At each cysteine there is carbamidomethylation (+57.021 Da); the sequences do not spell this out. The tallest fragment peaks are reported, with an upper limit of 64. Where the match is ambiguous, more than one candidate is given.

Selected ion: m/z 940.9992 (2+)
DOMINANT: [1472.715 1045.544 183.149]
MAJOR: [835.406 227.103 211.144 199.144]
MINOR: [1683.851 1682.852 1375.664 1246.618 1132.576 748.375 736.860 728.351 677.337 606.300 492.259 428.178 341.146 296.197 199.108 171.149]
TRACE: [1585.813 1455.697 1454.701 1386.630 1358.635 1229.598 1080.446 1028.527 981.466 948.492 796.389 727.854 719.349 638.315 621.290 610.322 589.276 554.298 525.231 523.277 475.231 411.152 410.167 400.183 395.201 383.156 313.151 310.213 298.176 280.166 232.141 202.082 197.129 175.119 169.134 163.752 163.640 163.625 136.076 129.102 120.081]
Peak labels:
175.119 y1 +R
232.141 y2 +G
395.201 y3 +Y
492.259 y4 +P
606.300 y5 +N
677.337 y6 +A
748.375 y7 +A
835.406 y8 +S
948.492 y9 +I
1045.544 y10 +P
523.277 y10++
1132.576 y11 +S
1246.618 y12 +N
1375.664 y13 +E
1472.715 y14 +P
736.860 y14++
1585.813 y15 +I
1682.852 y16 +P
199.144 b2 +VV
296.197 b3 +P
475.231 y4-NH3
589.276 y5-NH3
1028.527 y10-NH3
1229.598 y12-NH3
1358.635 y13-NH3
1454.701 y14-H2O
1455.697 y14-NH3
727.854 y14-H2O++
728.351 y14-NH3++
171.149 a2
169.134 internal-VP-CO
183.149 internal-PI-CO
197.129 internal-VP
199.108 internal-PE-CO
202.082 internal-NS
211.144 internal-PI
227.103 internal-PE
280.166 internal-SPI-H2O
298.176 internal-SPI
310.213 internal-VPI
341.146 internal-PEN
428.178 internal-PENS
525.231 internal-PENSP
554.298 internal-PISAAN
638.315 internal-PIPENS
136.076 imm. Y
1683.851 y16 isotope
Possible identities:
* VVPIPENSPISAANPYGR (almost certain, 99%)
Modifications: none
Precursor error: +2.5 ppm
Intensity explained: 93%
Bond coverage: 16 of 17
From protein: UDP-glucose 4-epimerase (galE, Q73LV9)
Protein positions: 135-152
Protein's organism: Treponema denticola

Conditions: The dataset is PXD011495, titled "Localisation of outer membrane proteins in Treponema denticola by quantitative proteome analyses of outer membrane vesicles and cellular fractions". organism=Treponema denticola ATCC 35405. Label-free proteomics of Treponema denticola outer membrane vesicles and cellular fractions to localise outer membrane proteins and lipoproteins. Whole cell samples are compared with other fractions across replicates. Conditions of this sample: strain: ATCC 35405. Digest: trypsin. Which instrument and fragmentation? Q Exactive and HCD.